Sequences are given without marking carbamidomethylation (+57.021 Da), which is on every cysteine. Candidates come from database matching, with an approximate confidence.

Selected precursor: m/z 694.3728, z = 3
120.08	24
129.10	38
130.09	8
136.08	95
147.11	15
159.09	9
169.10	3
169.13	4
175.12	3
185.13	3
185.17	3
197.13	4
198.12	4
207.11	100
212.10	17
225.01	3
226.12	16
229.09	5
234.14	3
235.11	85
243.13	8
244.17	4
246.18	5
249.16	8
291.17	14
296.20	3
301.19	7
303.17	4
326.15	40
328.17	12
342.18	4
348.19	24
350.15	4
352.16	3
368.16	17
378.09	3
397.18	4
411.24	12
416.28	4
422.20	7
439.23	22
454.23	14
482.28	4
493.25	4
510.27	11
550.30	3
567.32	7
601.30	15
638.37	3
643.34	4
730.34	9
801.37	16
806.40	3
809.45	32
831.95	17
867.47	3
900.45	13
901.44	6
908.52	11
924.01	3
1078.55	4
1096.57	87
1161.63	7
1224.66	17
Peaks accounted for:
* 147.11 = y1+ +K
* 234.14 = y2+ +S
* 291.17 = y3+ +G
* 454.23 = y4+ +Y
* 601.30 = y5+ +F
* 730.34 = y6+ +E
* 801.37 = y7+ +A
* 900.45 = y8+ +V
* 1096.57 = y10+ +PV
* 1224.66 = y11+ +K
* 831.95 = y15++
* 867.47 = y16++ +A
* 924.01 = y17++ +L
* 235.11 = b2+ +AY
* 348.19 = b3+ +L
* 129.10 = y1-H2O+
* 130.09 = y1-NH3+
* 1078.55 = y10-H2O+
* 207.11 = a2+
* 169.10 = int(AP)
* 169.13 = int(PV-CO)
* 185.13 = int(LA)
* 197.13 = int(PV)
* 212.10 = int(PN)
* 229.09 = int(NN)
* 296.20 = int(PVV)
* 326.15 = int(PNN)
* 342.18 = int(NNL)
* 397.18 = int(APNN)
* 439.23 = int(PNNL)
* 567.32 = int(PNNLK)
* 643.34 = int(PVVAEF)
* 120.08 = imm F
* 136.08 = imm Y
Best candidate: AYLAPNNLKPVVAEFYGSK
Posterior probability: 0.99
Other contenders: none
Chemical formula: C98H149N23O27; Calculated mass: 2080.0993 Da; Precursor mass error: -1.3 ppm; Intensity explained: 77%; Bond coverage: 13 of 18; Taxon: Homo sapiens; Precursor neutral mass: 2080.097 Da; Order not fixed by the main ion series: A1-Y2, P5-L8, P10-V11

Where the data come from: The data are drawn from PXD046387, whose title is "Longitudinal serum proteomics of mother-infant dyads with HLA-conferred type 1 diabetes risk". The analysed material came from Homo sapiens. The proteins were cleaved with trypsin. Peptides were fragmented with HCD and the spectra were recorded on Q Exactive HF.